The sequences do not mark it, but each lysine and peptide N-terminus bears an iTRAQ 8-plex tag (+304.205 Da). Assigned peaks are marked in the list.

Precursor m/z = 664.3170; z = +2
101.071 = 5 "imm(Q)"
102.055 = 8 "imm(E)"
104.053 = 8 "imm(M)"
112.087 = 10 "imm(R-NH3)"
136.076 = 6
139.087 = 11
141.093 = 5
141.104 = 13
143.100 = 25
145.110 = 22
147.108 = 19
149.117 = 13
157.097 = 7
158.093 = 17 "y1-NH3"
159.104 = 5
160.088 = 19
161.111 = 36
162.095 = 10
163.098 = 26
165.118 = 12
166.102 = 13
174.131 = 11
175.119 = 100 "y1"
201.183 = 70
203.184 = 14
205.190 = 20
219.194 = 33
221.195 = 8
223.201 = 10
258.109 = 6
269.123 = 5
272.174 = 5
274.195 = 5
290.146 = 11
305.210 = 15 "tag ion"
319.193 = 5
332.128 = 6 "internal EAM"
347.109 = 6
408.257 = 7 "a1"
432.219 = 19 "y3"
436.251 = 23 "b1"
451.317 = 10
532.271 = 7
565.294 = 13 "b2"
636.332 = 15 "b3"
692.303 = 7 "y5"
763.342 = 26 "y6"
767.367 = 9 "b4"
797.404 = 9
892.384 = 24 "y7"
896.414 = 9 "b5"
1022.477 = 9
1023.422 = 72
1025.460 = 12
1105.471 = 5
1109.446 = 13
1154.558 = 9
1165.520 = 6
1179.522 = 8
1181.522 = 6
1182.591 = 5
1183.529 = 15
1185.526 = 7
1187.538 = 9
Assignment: MEAMEQER, probability 0.99
Formula: C46[13C]7H90N15[15N]O19S2; Theoretical neutral mass: 1326.6215 Da; Share of listed intensity explained: 33%; Bond coverage: 6 of 7; Neutral mass: 1326.619 Da

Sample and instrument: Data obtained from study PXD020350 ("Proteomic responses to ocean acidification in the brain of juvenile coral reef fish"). Source species: Acanthochromis polyacanthus. Experimental condition: material: whole brain; time: juvenile, 5 weeks old; extract: protein, tryptic peptides, SCX fractionated; mixed channels: control and elevated CO2 (short-term, long-term, inter-generational) for sensitive and tolerant parental phenotypes. The protease used was trypsin. Measured on Q Exactive HF.